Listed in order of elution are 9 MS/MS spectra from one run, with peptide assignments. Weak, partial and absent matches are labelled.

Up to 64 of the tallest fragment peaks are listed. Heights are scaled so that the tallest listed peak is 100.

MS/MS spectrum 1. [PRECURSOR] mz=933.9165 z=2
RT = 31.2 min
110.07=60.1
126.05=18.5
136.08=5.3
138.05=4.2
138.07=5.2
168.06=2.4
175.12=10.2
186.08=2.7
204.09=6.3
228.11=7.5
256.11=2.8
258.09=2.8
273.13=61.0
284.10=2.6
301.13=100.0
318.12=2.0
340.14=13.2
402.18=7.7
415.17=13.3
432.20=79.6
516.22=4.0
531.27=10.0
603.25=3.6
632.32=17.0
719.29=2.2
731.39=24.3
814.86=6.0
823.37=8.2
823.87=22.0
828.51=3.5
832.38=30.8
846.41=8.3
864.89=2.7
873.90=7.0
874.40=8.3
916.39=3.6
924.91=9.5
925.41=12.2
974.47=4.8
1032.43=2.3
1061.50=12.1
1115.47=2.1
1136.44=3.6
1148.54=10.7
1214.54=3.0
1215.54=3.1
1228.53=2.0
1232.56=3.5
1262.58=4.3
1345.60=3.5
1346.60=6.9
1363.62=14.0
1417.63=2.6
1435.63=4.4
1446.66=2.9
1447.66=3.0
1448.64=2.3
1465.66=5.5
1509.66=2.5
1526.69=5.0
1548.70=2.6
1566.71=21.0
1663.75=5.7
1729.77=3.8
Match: HYTN[HexNAc]SSQDVTVPC[Carbamidomethyl]R
Confidence: 90%
Peak labels:
y_1: 175.12
y_3: 432.20
y_4: 531.27
y_5: 632.32
y_6: 731.39
y_7: 846.41
y_8: 974.47
y_9: 1061.50
y_10: 1148.54
y_11: 1465.66
y_12: 1566.71
y_13: 1729.77
b_2: 301.13
b_3: 402.18
b_4: 719.29
b_8: 1136.44
b_11: 1435.63
y_2-NH3: 318.12
y_3-NH3: 415.17
y_12-H2O: 1548.70
b_11-H2O: 1417.63
a_2: 273.13
precursor-H2O 2+: 924.91
PC[Carbamidomethyl] internal: 258.09
immonium H: 110.07
immonium Y: 136.08
precursor-H2O 2+ iso1: 925.41

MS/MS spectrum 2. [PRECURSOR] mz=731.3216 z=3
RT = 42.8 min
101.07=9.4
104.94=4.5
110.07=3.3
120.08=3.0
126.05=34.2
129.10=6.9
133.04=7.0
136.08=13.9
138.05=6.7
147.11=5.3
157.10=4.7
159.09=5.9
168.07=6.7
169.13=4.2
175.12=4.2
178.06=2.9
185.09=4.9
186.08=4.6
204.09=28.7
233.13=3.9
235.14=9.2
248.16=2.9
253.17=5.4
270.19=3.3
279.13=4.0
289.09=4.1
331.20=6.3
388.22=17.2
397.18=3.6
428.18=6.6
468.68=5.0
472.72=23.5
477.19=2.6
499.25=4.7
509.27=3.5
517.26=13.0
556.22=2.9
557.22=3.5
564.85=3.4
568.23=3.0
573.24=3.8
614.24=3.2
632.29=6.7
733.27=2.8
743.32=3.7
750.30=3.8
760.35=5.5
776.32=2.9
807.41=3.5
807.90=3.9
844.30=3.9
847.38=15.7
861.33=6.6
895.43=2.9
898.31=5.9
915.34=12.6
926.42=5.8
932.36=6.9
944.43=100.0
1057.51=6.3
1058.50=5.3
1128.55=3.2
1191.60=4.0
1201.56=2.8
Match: WN[HexNAc]NTGC[Carbamidomethyl]QALPSQDEGPSK
Confidence: 40%
Competing matches: WNN[HexNAc]TGC[Carbamidomethyl]QALPSQDEGPSK (confidence 30%)
The site of the modification is ambiguous.
Peak labels, assuming the first:
y_1: 147.11
y_3: 331.20
y_4: 388.22
y_5: 517.26
y_6: 632.29
y_7: 760.35
y_8: 847.38
y_9: 944.43
y_9 2+: 472.72
y_10: 1057.51
y_11: 1128.55
b_5: 776.32
y_1-H2O: 129.10
y_3-H2O 2+: 157.10
y_5-H2O: 499.25
y_7-NH3: 743.32
y_9-H2O: 926.42
PS internal: 185.09
PSQD internal: 428.18
PSQDE internal: 557.22
PSQDEG internal: 614.24
immonium Q: 101.07
immonium C(cam): 133.04
immonium W: 159.09

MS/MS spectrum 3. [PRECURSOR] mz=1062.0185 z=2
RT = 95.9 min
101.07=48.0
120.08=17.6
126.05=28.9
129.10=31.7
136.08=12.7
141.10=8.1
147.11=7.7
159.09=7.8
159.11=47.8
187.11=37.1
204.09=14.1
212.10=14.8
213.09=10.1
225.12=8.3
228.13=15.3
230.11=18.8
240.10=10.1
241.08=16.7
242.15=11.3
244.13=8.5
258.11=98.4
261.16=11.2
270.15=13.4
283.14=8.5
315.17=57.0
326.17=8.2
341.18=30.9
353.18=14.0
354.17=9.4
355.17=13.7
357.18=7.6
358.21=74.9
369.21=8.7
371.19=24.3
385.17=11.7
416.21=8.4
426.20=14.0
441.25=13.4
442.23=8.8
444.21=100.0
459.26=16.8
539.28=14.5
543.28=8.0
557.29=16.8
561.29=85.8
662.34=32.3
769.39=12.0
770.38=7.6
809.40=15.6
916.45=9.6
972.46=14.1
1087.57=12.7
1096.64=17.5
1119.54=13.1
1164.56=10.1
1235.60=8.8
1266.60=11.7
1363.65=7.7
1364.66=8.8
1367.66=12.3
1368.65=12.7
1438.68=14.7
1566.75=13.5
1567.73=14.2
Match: SVQEIQATFFYFT[HexNAc]PNK
Confidence: 45%
Peak labels:
y_1: 147.11
y_2: 261.16
y_3: 358.21
y_4: 662.34
y_5: 809.40
y_6: 972.46
y_7: 1119.54
y_8: 1266.60
y_9: 1367.66
y_10: 1438.68
y_11: 1566.75
b_2: 187.11
b_3: 315.17
b_4: 444.21
b_5: 557.29
y_1-H2O: 129.10
y_2-NH3: 244.13
y_3-NH3: 341.18
b_4-H2O: 426.20
b_5-H2O: 539.28
a_2: 159.11
a_4: 416.21
PN internal: 212.10
VQ internal: 228.13
QE-CO internal: 230.11
QE-H2O internal: 240.10
IQ internal: 242.15
QE internal: 258.11
QEI-H2O internal: 353.18
VQE internal: 357.18
QEI internal: 371.19
EIQA internal: 442.23
immonium Q: 101.07
immonium F: 120.08
immonium Y: 136.08

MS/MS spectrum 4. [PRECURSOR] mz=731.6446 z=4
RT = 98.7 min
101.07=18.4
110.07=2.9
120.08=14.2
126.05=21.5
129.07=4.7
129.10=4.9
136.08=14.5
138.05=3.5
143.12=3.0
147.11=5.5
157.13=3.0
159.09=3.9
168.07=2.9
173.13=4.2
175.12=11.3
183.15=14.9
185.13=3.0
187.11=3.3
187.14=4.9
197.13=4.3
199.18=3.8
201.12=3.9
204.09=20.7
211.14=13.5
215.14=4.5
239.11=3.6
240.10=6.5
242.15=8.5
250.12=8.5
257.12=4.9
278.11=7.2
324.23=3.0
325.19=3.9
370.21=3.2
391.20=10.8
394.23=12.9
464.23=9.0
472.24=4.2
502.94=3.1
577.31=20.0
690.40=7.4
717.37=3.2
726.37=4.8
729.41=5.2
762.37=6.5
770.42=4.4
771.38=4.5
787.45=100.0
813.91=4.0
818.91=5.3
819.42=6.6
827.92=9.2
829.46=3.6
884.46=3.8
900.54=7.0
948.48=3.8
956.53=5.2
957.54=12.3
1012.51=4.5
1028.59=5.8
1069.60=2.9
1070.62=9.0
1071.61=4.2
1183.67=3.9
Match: LTQELKDHN[HexNAc]ATSILQQLPLLSAMR
Confidence: 60%
Competing matches: LTQELKDHNATS[HexNAc]ILQQLPLLSAMR (confidence 15%); LTQELKDHNAT[HexNAc]SILQQLPLLSAMR (confidence 10%)
The site of the modification is ambiguous.
Peak labels, assuming the first:
y_1: 175.12
y_4: 464.23
y_5: 577.31
y_6: 690.40
y_7: 787.45
y_7 2+: 394.23
y_8: 900.54
y_9: 1028.59
b_2: 215.14
b_4: 472.24
b_12 2+: 771.38
b_13 2+: 827.92
b_14 2+: 884.46
b_15 2+: 948.48
b_16 2+: 1012.51
y_7-NH3: 770.42
b_2-H2O: 197.13
b_3-H2O: 325.19
b_12-H2O 2+: 762.37
b_13-H2O 2+: 818.91
a_2: 187.14
SI-CO internal: 173.13
LP-CO internal: 183.15
SI internal: 201.12
LP internal: 211.14
LQ internal: 242.15
QQ internal: 257.12
LPL internal: 324.23
LQQ internal: 370.21
immonium Q: 101.07
immonium H: 110.07
b_13-H2O 2+ iso1: 819.42

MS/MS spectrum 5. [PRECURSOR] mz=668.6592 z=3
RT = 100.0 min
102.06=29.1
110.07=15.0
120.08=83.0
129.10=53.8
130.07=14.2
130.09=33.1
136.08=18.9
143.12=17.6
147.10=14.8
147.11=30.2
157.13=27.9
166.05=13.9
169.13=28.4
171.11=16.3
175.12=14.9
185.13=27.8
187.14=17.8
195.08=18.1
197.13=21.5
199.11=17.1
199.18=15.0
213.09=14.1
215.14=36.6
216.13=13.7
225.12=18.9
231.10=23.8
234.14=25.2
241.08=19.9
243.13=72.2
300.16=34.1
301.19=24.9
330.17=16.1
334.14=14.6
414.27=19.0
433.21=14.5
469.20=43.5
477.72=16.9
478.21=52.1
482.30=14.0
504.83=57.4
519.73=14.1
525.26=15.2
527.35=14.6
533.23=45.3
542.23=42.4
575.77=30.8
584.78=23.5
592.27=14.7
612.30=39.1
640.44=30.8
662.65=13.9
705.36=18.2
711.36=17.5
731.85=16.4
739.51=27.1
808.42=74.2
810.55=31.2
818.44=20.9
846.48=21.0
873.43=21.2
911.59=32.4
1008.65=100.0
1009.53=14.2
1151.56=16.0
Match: EEGLILFDQIPVSSGFSK + a calcium ion in place of two protons (+37.947 Da) (site open)
Confidence: 40%
Peak labels:
y_1: 147.11
y_2: 234.14
y_5: 525.26
y_6: 612.30
y_7: 711.36
y_8: 808.42
y_13 2+: 731.85
y_16 2+: 873.43
y_1-H2O: 129.10
y_1-NH3: 130.09
y_2-H2O: 216.13
b_2-H2O: 241.08
a_1: 102.06
a_2: 231.10
precursor-H2O 3+: 662.65
EGL internal: 300.16
immonium F: 120.08

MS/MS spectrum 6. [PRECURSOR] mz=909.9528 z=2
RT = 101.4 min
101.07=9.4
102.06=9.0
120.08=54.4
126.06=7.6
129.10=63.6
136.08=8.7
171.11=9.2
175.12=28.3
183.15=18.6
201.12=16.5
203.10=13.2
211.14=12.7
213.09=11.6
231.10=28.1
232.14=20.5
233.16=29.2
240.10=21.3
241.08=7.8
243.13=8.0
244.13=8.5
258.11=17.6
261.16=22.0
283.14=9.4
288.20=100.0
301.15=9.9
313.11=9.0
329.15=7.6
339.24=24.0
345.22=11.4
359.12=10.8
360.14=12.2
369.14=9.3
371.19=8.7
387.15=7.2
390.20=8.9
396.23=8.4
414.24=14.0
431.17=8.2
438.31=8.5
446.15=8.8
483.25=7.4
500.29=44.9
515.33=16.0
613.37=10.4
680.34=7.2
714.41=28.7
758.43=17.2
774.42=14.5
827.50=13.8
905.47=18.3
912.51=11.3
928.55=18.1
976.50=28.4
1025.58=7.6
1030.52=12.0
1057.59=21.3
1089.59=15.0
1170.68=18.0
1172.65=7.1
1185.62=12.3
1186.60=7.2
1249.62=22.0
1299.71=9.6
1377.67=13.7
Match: LGN[Deamidated]GVQC[Carbamidomethyl]LAM[Oxidation]GWGLLGR
Confidence: 80%
Competing matches: LGN[Deamidated]GVQC[Carbamidomethyl]LAMGW[Oxidation]GLLGR (confidence 15%)
The site of the modification is ambiguous.
Peak labels, assuming the first:
y_1: 175.12
y_2: 232.14
y_3: 345.22
y_5: 515.33
y_7: 758.43
y_8: 905.47
y_9: 976.50
y_10: 1089.59
y_11: 1249.62
y_12: 1377.67
b_2: 171.11
y_9-CH4SO: 912.51
y_10-CH4SO: 1025.58
y_11-CH4SO: 1185.62
immonium Q: 101.07

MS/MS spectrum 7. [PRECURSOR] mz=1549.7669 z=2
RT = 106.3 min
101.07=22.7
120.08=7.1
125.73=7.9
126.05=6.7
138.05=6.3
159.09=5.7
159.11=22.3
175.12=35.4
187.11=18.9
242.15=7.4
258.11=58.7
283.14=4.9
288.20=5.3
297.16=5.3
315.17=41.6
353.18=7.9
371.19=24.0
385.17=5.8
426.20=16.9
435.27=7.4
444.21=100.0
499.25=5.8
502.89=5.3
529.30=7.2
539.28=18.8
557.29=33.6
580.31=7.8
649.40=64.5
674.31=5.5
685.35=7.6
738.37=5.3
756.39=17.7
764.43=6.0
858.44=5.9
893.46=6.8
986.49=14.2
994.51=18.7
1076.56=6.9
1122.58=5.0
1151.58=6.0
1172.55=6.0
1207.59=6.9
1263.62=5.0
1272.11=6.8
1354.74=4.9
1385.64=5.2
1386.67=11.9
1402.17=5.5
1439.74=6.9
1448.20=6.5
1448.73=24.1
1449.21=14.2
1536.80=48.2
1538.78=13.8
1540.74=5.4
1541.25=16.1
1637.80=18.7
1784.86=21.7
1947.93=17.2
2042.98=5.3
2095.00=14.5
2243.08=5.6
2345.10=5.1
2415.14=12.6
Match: SVQEIQATFFYFTPN[HexNAc]KTEDTIFLR
Confidence: 90%
Peak labels:
y_1: 175.12
y_2: 288.20
y_3: 435.27
y_5: 649.40
y_6: 764.43
y_7: 893.46
y_8: 994.51
y_10: 1439.74
y_11: 1536.80
y_18 2+: 1207.59
b_2: 187.11
b_3: 315.17
b_4: 444.21
b_5: 557.29
b_6: 685.35
b_7: 756.39
b_10: 1151.58
y_22-NH3 2+: 1448.20
b_3-H2O: 297.16
b_4-H2O: 426.20
b_5-H2O: 539.28
b_7-H2O: 738.37
b_9-H2O: 986.49
a_2: 159.11
a_5: 529.30
precursor-NH3 2+: 1541.25
IQ internal: 242.15
QE internal: 258.11
QEI-H2O internal: 353.18
QEI internal: 371.19
QEIQ internal: 499.25
immonium Q: 101.07
immonium F: 120.08

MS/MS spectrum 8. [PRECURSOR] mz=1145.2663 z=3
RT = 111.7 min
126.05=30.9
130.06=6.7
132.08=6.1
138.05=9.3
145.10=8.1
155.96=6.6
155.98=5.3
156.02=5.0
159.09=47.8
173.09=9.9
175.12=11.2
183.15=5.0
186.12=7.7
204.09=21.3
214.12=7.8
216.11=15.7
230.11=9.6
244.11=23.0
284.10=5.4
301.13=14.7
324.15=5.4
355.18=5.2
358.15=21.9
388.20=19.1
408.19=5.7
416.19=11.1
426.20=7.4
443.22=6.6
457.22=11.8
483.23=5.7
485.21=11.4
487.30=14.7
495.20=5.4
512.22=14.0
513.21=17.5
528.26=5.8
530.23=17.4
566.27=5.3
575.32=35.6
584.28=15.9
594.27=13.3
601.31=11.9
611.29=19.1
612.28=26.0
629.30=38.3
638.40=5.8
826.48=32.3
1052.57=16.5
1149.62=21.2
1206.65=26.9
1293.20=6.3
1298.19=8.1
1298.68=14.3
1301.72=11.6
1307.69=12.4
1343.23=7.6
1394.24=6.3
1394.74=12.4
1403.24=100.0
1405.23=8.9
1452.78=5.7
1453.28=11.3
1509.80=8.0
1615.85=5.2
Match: TAGWNVPIGTLRPFLN[HexNAc]WTGPPEPIEAAVAR
Confidence: 30%
Competing matches: TAGWNVPIGT[HexNAc]LRPFLNWTGPPEPIEAAVAR (confidence 5%)
The site of the modification is ambiguous.
Peak labels, assuming the first:
y_1: 175.12
y_5: 487.30
y_8: 826.48
y_10: 1052.57
y_11: 1149.62
y_11 2+: 575.32
y_12: 1206.65
y_13: 1307.69
y_24 2+: 1403.24
y_25 2+: 1452.78
b_2: 173.09
b_3: 230.11
b_4: 416.19
b_5: 530.23
b_6: 629.30
y_24-H2O 2+: 1394.24
y_24-NH3 2+: 1394.74
b_5-H2O: 512.22
b_5-NH3: 513.21
b_6-H2O: 611.29
b_6-NH3: 612.28
a_2: 145.10
a_4: 388.20
a_6: 601.31
NV-CO internal: 186.12
NV internal: 214.12
GW-CO internal: 216.11
GW internal: 244.11
WN internal: 301.13
PPE internal: 324.15
GWN internal: 358.15
GWNV internal: 457.22
PIGTLR internal: 638.40
immonium W: 159.09
y_25 2+ iso1: 1453.28

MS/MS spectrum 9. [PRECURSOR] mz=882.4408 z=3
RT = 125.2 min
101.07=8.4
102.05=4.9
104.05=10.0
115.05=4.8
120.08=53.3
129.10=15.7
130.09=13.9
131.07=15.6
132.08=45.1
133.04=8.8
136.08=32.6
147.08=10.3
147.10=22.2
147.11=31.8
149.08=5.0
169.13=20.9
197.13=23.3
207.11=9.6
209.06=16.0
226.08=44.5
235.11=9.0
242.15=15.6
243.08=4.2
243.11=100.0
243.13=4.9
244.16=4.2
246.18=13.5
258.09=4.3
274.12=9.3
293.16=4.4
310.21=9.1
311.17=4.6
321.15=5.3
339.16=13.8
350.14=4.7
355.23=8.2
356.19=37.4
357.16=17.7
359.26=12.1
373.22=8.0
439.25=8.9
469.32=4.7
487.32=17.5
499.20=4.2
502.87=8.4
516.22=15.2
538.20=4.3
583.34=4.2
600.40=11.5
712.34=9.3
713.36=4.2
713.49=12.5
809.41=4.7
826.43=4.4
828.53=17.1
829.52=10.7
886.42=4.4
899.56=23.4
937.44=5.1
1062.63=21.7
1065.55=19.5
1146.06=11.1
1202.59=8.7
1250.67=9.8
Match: NQLC[Carbamidomethyl]PVIEASFNGMYADLLQLVK + a sodium ion in place of a proton (+21.982 Da) (site open)
Confidence: 90%
Peak labels:
y_1: 147.11
y_2: 246.18
y_3: 359.26
y_4: 487.32
y_4 2+: 244.16
y_5: 600.40
y_6: 713.49
y_7: 828.53
y_8: 899.56
y_9: 1062.63
y_11: 1250.67
y_19 2+: 1065.55
b_2: 243.11
b_3: 356.19
b_4: 516.22
b_6: 712.34
y_1-H2O: 129.10
y_1-NH3: 130.09
y_4-H2O: 469.32
y_15-H2O 2+: 826.43
b_2-NH3: 226.08
b_3-NH3: 339.16
b_4-NH3: 499.20
PV-CO internal: 169.13
PV internal: 197.13
SF-CO internal: 207.11
SF internal: 235.11
QL internal: 242.15
C[Carbamidomethyl]P internal: 258.09
LC[Carbamidomethyl] internal: 274.12
PVI internal: 310.21
YAD internal: 350.14
LLQ internal: 355.23
C[Carbamidomethyl]PV internal: 357.16
immonium Q: 101.07
immonium M: 104.05
immonium F: 120.08
immonium C(cam): 133.04
immonium Y: 136.08

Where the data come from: The study's record names Mycobacterium tuberculosis and Homo sapiens. Proteins digested by filter-aided sample preparation (FASP) with trypsin; shotgun LC-MS/MS on an Ultimate 3000 nano-LC coupled to a Q Exactive mass spectrometer, data-dependent acquisition. Recorded for this sample: extract: FASP tryptic digest. The sample was digested using trypsin. Run on Q Exactive, fragmented with HCD.